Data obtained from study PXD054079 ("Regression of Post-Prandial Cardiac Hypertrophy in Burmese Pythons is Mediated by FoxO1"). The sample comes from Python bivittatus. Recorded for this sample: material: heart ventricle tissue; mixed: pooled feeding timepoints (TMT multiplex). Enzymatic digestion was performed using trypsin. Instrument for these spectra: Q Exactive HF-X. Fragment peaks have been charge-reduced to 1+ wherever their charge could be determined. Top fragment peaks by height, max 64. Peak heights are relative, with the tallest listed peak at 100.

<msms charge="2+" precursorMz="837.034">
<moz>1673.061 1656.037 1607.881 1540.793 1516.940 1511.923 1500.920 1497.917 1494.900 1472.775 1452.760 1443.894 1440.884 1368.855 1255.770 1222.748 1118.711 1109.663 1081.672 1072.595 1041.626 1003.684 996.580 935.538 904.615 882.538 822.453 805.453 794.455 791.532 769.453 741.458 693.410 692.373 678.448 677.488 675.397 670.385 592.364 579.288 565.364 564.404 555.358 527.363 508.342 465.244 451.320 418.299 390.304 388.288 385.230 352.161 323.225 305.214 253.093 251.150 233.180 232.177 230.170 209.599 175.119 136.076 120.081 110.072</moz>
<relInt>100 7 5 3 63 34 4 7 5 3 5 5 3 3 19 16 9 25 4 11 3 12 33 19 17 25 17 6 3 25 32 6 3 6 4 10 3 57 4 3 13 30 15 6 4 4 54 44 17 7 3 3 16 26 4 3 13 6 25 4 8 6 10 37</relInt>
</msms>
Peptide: (tmtpro)-LHDVINILK(tmtpro) (almost certain)
Theoretical neutral mass: 1672.0533 Da | Bond coverage: 8 of 8 | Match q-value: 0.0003 | Protein match: Leucine-rich PPR motif-containing protein, mitochondrial (LRPPRC, A0A9F2NB06) | Residues: 746-754 | Protein's organism: Python bivittatus | Measured neutral mass: 1672.053 Da
Matched peaks: parent+ = 1673.06, b3+ = 670.39, y1+ = 451.32, b1+ = 418.30, H immonium = 110.07, b6+ = 996.58, b4+ = 769.45, y2+ = 564.40, whole tag = 305.21, b5+ = 882.54, b7+ = 1109.66, y4+ = 791.53, y8+ = 1255.77, a1+ = 390.30, y5+ = 904.62, b8+ = 1222.75, b2+ = 555.36, y6+ = 1003.68, y3+ = 677.49, y7+ = 1118.71, a4+ = 741.46, a2+ = 527.36, a7+ = 1081.67, int(HDVI) = 465.24, int(HD) = 253.09, int(HDV) = 352.16, b4++ = 385.23